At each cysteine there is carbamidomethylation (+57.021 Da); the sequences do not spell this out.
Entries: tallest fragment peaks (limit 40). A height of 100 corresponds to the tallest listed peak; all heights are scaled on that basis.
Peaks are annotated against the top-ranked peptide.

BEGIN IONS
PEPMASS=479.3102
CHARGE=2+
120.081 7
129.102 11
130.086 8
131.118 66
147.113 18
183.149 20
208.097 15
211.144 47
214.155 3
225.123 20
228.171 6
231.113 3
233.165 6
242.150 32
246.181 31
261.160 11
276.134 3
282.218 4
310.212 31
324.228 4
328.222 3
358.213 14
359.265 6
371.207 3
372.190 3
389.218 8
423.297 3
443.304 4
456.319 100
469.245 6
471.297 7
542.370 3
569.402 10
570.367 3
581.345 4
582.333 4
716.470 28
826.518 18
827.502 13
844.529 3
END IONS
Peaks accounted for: y1 at 147.113; y2 at 246.181; y3 at 359.265; y4 at 456.319; y5 at 569.402; y6 at 716.470; y7 at 844.529; b2 at 242.150; b3 at 389.218; y1-H2O at 129.102; y1-NH3 at 130.086; y2-H2O at 228.171; y7-NH3 at 827.502; b2-NH3 at 225.123; b3-H2O at 371.207; b3-NH3 at 372.190; b5-H2O at 581.345; b5-NH3 at 582.333; a2 at 214.155; int. LP-CO at 183.149; int. LP at 211.144; int. FL-CO at 233.165; int. FL at 261.160; int. QF at 276.134; int. PLV at 310.212; int. LPL at 324.228; int. FLP at 358.213; int. LPLV at 423.297; int. FLPL at 471.297; immonium F at 120.081
Best candidate: LQFLPLVK, 99%
Mods: none | Formula: C48H80N10O10 | Calculated mass: 956.6059 Da | Precursor mass error: -0.0 ppm | Cleavages seen: 7 of 7 | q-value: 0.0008 | Order taken from the database: none

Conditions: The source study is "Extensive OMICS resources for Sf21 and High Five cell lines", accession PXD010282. Organisms in this study: Spodoptera frugiperda and Trichoplusia ni. The sample was digested using trypsin. Fragments with a clear isotope pattern were recalculated as singly charged ions.